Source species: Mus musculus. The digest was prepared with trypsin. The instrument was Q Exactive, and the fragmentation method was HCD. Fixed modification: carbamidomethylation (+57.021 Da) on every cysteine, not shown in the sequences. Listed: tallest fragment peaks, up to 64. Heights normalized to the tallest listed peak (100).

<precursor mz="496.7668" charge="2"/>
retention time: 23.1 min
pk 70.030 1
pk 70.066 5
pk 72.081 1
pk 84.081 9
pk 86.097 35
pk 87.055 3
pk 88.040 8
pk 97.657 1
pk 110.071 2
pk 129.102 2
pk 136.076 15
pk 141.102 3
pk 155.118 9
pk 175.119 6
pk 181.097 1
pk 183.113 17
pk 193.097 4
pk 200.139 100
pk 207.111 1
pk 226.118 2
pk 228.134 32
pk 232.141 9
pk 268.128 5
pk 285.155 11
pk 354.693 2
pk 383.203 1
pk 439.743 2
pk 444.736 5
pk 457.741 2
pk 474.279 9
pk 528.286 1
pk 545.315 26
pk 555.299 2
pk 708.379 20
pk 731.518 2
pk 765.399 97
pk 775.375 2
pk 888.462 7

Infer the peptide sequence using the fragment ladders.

The uncharged mass of the precursor at m/z 496.7668 (2+) is 991.519 Da.

y-ion ladder, read starting at the C-terminus, from H2O plus a proton (19.018):
y1 175.119: +156.101 = R
y2 232.141: +57.022 = G
y? 474.279: +242.138 = a gap that may be E + L/I, or K + N (this step gives no order)
y? 545.315: +71.036 = A
y? 708.379: +163.064 = Y
y? 765.399: +57.020 = G
What remains between the final y ion and the whole peptide (MH+)? 227.13 = a gap that may be A + R, or L/I + N, or Q + V (this step gives no order)

Series: b; read from: N-terminus; start: a proton (1.007):
b2 228.134: +227.127 = a gap that may be A + R, or L/I + N, or Q + V (this step gives no order)
b3 285.155: +57.021 = G

Putting the steps together: [gap 227.127]GYA[gap 242.138]GR. This is not a full sequence.

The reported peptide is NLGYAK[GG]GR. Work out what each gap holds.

227.127 Da is NL, whose residues add up to 227.127.
242.138 Da is K[GG], whose residues add up to 242.138.
Its calculated mass is 991.520 Da, and the precursor gives 991.519.

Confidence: 0.99
Fragment ions: {"175.119": "y1 +R", "232.141": "y2 +G", "474.279": "y3 +K[GG]", "545.315": "y4 +A", "708.379": "y5 +Y", "354.693": "y5(2+)", "765.399": "y6 +G", "383.203": "y6(2+)", "439.743": "y7(2+) +L", "228.134": "b2 +NL", "285.155": "b3 +G", "528.286": "y4-NH3", "268.128": "b3-NH3", "87.055": "a1", "200.139": "a2", "86.097": "imm L/I", "136.076": "imm Y"}